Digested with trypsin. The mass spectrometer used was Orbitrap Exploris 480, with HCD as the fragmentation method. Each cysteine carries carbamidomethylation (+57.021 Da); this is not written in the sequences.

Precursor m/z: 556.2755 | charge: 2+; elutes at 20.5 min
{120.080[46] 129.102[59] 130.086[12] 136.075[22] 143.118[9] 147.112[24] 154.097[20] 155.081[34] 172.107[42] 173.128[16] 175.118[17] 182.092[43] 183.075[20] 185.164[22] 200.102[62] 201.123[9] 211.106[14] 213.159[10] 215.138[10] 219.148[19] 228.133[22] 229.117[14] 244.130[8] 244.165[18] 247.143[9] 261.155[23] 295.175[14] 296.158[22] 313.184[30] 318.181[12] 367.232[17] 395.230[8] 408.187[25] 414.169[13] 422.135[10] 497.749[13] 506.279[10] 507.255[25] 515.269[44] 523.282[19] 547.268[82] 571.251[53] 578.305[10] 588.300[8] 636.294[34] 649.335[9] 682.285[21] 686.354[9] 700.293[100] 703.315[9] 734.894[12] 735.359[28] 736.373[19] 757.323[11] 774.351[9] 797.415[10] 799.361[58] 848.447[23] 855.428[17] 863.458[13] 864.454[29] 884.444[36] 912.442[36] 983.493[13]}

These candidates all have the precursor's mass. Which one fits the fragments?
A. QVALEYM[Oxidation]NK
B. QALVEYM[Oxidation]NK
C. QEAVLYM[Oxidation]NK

Option B: QALVEYM[Oxidation]NK. Matched fragment ions of the b and y series: 7 for A, 9 for B and 5 for C.

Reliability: 0.99
Fragment annotation: 129.102 -> y1-H2O+ | 130.086 -> y1-NH3+ | 136.075 -> imm. Y | 147.112 -> y1+ | 172.107 -> a2+ | 182.092 -> b2-H2O+ | 183.075 -> b2-NH3+ | 185.164 -> int. LV-CO | 200.102 -> b2+ | 201.123 -> int. VE-CO | 211.106 -> int. VE-H2O | 213.159 -> int. LV | 229.117 -> int. VE | 244.130 -> y2-NH3+ | 261.155 -> y2+ | 295.175 -> b3-H2O+ | 296.158 -> b3-NH3+ | 313.184 -> b3+ | 395.230 -> b4-NH3+ | 408.187 -> y3+ | 507.255 -> y4-CH4SO+ | 523.282 -> b5-H2O+ | 547.268 -> p-H2O++ | 571.251 -> y4+ | 636.294 -> y5-CH4SO+ | 682.285 -> y5-H2O+ | 700.293 -> y5+ | 735.359 -> y6-CH4SO+ | 799.361 -> y6+ | 848.447 -> y7-CH4SO+ | 912.442 -> y7+